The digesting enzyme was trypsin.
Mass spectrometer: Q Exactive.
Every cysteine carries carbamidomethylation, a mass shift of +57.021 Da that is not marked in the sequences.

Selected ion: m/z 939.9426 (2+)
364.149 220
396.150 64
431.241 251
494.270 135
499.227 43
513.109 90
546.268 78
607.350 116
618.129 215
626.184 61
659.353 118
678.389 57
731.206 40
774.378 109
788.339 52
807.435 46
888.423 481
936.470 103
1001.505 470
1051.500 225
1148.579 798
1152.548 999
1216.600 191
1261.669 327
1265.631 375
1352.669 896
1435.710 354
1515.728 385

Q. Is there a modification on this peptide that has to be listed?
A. No, none to report.

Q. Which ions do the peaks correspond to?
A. 494.270: y4; 607.350: y5; 678.389: y6; 807.435: y7; 936.470: y8; 1051.500: y9; 1152.548: y10; 1265.631: y11; 1352.669: y12; 1515.728: y13; 364.149: b3

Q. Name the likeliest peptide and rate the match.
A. AEYYSITDEEALEAFK
Probability correct: 99%

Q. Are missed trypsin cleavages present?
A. None present.